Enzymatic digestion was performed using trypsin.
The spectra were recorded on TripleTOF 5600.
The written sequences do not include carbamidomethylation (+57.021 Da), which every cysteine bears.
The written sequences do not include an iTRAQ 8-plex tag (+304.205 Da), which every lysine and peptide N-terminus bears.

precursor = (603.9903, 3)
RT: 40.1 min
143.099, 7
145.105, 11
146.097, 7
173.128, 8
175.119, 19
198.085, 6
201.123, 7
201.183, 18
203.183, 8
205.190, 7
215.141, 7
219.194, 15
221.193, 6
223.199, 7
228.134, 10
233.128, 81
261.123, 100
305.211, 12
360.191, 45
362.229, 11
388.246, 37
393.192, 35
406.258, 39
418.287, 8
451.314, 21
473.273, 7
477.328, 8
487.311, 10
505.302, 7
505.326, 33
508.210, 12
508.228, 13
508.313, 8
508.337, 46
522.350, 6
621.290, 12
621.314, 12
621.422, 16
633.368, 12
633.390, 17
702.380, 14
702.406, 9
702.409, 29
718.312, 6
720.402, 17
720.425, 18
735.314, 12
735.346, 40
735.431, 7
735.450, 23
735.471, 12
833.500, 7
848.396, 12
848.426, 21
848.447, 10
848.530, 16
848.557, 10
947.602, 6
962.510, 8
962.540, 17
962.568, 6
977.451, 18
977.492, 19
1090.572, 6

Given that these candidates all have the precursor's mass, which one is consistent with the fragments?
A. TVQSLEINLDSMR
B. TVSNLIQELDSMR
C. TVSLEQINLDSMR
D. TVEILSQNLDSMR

Selected: A, TVQSLEINLDSMR.

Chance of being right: 99%
Peak assignments: 175.119 is y1+, 393.192 is y3+, 508.210 is y4+, 621.314 is y5+, 735.346 is y6+, 848.426 is y7+, 1090.572 is y9+, 406.258 is b1+, 505.326 is b2+, 633.390 is b3+, 720.425 is b4+, 833.500 is b5+, 962.540 is b6+, 718.312 is y6-NH3+, 487.311 is b2-H2O+, 702.409 is b4-H2O+, 477.328 is a2+, 305.211 is tag ion